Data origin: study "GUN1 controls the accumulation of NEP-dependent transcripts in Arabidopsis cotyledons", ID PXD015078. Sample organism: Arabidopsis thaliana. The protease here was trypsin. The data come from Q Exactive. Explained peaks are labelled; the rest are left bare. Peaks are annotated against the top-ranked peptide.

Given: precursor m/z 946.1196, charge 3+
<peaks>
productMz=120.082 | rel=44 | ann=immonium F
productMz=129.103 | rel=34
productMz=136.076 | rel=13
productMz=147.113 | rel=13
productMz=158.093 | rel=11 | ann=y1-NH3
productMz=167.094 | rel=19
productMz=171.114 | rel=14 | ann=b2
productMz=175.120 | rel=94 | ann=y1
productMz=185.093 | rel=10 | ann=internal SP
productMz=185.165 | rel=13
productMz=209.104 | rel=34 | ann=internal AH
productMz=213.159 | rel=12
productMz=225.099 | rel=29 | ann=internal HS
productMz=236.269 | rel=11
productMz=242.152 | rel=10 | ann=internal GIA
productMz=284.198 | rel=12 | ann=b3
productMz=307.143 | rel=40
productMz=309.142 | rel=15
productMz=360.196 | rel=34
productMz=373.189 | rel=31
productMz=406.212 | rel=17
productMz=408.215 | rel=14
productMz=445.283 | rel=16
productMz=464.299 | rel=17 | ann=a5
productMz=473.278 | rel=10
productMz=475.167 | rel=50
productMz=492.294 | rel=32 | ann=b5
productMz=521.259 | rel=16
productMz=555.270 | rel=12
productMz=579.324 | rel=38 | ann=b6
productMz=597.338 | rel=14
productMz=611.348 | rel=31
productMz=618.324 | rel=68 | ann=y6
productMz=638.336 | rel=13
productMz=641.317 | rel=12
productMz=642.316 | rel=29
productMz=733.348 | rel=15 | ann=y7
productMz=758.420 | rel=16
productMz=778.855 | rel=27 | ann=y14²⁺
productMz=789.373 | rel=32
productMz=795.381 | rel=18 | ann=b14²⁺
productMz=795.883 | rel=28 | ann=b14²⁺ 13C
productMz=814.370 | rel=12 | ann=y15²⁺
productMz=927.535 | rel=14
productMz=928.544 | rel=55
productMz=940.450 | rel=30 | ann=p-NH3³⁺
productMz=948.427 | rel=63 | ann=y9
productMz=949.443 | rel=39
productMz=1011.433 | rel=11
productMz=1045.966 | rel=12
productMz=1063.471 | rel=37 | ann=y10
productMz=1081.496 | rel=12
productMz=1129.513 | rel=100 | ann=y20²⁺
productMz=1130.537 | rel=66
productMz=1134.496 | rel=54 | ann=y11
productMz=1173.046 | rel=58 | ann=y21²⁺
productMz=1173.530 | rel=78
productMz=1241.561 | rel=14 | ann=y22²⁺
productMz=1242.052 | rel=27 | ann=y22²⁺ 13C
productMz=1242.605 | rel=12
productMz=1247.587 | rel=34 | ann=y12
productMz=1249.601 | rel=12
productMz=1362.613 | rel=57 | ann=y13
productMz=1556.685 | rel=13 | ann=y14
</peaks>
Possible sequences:
- IGIAHSPAWFEAH(+57.02)DLADSQDGASIDR	highly likely
PTMs: carbamidomethylation on H13
Bonds covered: 15 of 25
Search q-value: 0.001
Residues the ladder does not order: I1-G2, P7-E11, S18-Q19, G21-D25